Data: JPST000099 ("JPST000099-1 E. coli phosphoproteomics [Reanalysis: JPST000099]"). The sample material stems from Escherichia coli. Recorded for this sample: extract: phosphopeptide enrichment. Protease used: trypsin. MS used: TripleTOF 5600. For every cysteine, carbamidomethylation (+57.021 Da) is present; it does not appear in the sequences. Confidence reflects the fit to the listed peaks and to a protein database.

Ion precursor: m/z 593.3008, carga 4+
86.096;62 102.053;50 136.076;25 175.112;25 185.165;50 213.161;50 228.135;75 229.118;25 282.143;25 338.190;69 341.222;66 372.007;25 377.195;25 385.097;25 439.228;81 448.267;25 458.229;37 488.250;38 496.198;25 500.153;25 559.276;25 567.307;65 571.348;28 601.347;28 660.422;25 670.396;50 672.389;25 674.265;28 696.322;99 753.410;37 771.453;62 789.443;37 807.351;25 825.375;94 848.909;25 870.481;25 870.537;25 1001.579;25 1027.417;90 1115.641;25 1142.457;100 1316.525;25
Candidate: VIFGATVTVLNLDSDEEQTYR [highly likely, 90%]
Modifications: none
Chemical formula: C104H164N26O37
Monoisotopic mass: 2369.1751 Da
Mass error: -0.4 ppm
Intensity explained: 56%
Bond coverage: 8 of 20
Protein match: Transcription elongation factor GreA (greA, P0A6W7)
Protein's organism: Escherichia coli
What each peak is: {"y3+": 439.228, "y5+": 696.322, "y6+": 825.375, "y8+": 1027.417, "y9+": 1142.457, "b2+": 213.161, "b8+": 789.443, "b11+": 1115.641, "y6-H2O+": 807.351, "b7-H2O+": 670.396, "b8-H2O+": 771.453, "a2+": 185.165, "internal-LN": 228.135, "internal-LD": 229.118, "imm(L/I)": 86.096, "imm(E)": 102.053, "imm(Y)": 136.076}